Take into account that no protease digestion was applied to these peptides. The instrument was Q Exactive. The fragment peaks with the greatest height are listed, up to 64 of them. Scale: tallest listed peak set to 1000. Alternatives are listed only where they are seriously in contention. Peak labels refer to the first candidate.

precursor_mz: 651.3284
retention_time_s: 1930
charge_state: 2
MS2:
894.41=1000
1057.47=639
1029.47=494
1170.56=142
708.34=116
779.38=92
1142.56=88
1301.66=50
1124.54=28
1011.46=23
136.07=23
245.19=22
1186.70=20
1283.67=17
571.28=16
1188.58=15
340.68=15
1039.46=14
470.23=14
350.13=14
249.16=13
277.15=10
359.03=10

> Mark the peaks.
245.19 (y2), 470.23 (b4), 571.28 (b5), 708.34 (b6), 779.38 (b7), 894.41 (b8), 1057.47 (b9), 1170.56 (b10), 1039.46 (b9-H2O), 1029.47 (a9), 1142.56 (a10), 249.16 (int YL-CO), 277.15 (int YL), 350.13 (int ADY), 136.07 (imm(Y))

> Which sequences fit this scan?
RPSETHADYLL
How sure: near certain, 99%
Alternative assignments: none in contention

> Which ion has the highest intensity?
The identity of the m/z 894.41 peak is b8: the first 8 residues (RPSETHAD), charge 1+.

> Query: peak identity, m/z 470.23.
The signal at m/z 470.23 corresponds to b4, namely the first 4 residues (RPSE), charge 1+.

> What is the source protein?
E3 ubiquitin-protein ligase XIAP (XIAP, P98170), residues 131 to 141.